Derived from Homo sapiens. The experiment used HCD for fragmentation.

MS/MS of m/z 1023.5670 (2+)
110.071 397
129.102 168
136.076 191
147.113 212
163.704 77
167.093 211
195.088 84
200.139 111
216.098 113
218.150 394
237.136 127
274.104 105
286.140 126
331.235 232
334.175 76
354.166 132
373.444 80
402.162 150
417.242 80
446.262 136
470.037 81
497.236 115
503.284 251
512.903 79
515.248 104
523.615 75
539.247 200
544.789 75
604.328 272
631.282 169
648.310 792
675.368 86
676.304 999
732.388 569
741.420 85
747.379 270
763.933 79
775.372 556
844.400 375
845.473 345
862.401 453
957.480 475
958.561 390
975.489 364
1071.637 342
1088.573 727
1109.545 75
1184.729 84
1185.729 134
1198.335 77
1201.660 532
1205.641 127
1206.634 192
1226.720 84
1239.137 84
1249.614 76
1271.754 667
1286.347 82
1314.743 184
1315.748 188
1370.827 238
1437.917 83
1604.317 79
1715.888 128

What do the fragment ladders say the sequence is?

The neutral mass is 2045.119 Da for the 2+ precursor at m/z 1023.5670.

Here is the y series, read from the C-terminus and starting from water plus a proton (19.018):
y1 147.113: +128.095 = K
y2 218.150: +71.037 = A
y3 331.235: +113.085 = L/I
y4 446.262: +115.027 = D
y5 503.284: +57.022 = G
y6 604.328: +101.044 = T
y7 675.368: +71.040 = A
y8 732.388: +57.020 = G
y9 845.473: +113.085 = L/I
y10 958.561: +113.088 = L/I
y11 1071.637: +113.076 = L/I
y12 1184.729: +113.092 = L/I
y13 1271.754: +87.025 = S
y14 1370.827: +99.073 = V
MH+ exceeds the last y ion by 675.30, corresponding to an unresolved gap

Reading the b ions from the N-terminus, with a proton (1.007) as the start:
b ion 354.166: +353.159 = an unresolved gap
b ion 539.247: +185.081 = possibly A + N, or G + Q (order not shown)
b ion 676.304: +137.057 = H
b ion 775.372: +99.068 = V
b ion 862.401: +87.029 = S
b ion 975.489: +113.088 = L/I
b ion 1088.573: +113.084 = L/I
b ion 1201.660: +113.087 = L/I
b ion 1314.743: +113.083 = L/I
b ion 1715.888: +401.145 = an unresolved gap
MH+ less water exceeds the last b ion by 312.23, corresponding to an unresolved gap

These steps get as far as [353.159][185.081]HVSLLLLGATGDLAK, leaving the gaps open. I and L are not distinguished.

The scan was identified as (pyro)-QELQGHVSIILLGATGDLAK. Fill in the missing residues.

The gap of 353.159 is (pyro)-QEL, calculated 353.159.
The gap of 185.081 is QG, calculated 185.080.
The whole peptide comes to 2045.116 Da, against 2045.119 measured.

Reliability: confident, 99%
Ion assignments:
immonium H: 110.071
y1-H2O: 129.102
y1: 147.113
GH-CO internal: 167.093
GH internal: 195.088
y2-H2O: 200.139
y2: 218.150
HV internal: 237.136
TGD internal: 274.104
GDL internal: 286.140
y3: 331.235
b3: 354.166
y4: 446.262
y5: 503.284
b5: 539.247
b10++: 544.789
y6: 604.328
a6: 648.310
y7: 675.368
b6: 676.304
y8: 732.388
a7: 747.379
b7: 775.372
b8-H2O: 844.400
y9: 845.473
b8: 862.401
b9-H2O: 957.480
y10: 958.561
b9: 975.489
y11: 1071.637
b10: 1088.573
y12: 1184.729
b11: 1201.660
y13: 1271.754
b12: 1314.743
b12 isotope: 1315.748
y14: 1370.827
b17: 1715.888